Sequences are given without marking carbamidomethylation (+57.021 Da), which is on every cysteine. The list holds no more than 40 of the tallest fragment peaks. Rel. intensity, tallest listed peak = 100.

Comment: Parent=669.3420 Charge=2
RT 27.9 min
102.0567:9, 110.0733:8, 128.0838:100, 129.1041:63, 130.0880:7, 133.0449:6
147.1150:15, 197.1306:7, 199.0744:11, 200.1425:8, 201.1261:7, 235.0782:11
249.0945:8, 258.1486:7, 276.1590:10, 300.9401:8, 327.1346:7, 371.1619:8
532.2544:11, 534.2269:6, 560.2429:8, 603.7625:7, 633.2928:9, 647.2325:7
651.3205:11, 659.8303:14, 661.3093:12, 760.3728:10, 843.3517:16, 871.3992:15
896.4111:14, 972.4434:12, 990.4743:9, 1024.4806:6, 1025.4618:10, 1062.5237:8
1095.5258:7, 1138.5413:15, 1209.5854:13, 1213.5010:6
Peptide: KALEGEAAYEEK
Match confidence: 99%
Close rivals: none in contention
Modified residues: none
Calculated mass: 1336.6511 Da
Mass error: +13.7 ppm
Explained intensity: 34%
Protein's organism: Carnobacterium maltaromaticum
Neutral mass: 1336.669 Da
Explained peaks: 129.1041 is y1-H2O | 1138.5413 is y10 | 147.1150 is y1 | 896.4111 is y8 | 1209.5854 is y11 | 276.1590 is y2 | 1025.4618 is y9 | 102.0567 is imm E | 200.1425 is b2 | 1062.5237 is b10 | 258.1486 is y2-H2O | 130.0880 is y1-NH3

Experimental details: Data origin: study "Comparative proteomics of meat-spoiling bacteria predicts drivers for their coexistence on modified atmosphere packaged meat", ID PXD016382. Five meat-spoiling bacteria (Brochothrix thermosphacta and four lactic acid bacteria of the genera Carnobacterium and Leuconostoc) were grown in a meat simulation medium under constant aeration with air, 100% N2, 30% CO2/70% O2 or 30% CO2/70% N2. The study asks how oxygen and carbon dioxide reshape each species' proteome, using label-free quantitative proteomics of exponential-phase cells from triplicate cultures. Conditions of this sample: material: bacterial cells; medium: meat simulation medium; time: exponential growth phase. Enzyme used for proteolysis: trypsin. The instrument in this experiment was Q Exactive HF-X; ions were fragmented by HCD.